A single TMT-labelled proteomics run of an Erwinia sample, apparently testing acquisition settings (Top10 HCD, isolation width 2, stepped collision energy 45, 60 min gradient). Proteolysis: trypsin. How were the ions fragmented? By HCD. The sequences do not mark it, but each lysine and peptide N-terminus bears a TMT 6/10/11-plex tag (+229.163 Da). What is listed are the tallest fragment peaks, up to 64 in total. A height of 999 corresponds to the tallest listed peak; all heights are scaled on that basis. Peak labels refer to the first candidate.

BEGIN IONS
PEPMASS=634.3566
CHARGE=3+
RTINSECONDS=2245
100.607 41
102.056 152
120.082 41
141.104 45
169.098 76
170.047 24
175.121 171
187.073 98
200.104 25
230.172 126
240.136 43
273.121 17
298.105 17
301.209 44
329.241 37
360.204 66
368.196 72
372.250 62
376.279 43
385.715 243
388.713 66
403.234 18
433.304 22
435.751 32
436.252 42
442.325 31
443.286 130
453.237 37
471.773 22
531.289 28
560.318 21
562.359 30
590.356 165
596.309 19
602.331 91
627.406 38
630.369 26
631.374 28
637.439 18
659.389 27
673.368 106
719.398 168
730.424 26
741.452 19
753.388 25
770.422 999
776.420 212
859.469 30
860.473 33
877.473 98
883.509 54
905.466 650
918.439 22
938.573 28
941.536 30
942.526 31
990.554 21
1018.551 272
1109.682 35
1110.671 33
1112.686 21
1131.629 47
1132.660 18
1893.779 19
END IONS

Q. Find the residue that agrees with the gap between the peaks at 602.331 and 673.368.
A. Observed 71.037, residue mass 71.037, matched to alanine (A).

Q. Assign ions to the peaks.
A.
ion	m/z
y1	175.121
y3	403.234
y4	531.289
y5	602.331
y6	673.368
y7	770.422
y7²⁺	385.715
y8	883.509
b1	301.209
b2	372.250
b3	443.286
b4	590.356
b5	719.398
b6	776.420
b7	905.466
b8	1018.551
b9	1131.629
y2-NH3	273.121
a4	562.359
a7	877.473
a8	990.554
internal-PA-CO	141.104
internal-PA	169.098
internal-EG	187.073
internal-AQ	200.104
internal-PAA	240.136
internal-PAAQ	368.196
internal-PAAQID	596.309
E immonium	102.056
F immonium	120.082
intact tag	230.172

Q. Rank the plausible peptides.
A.
1. AAAFEGELIPAAQIDR (confident, 99%)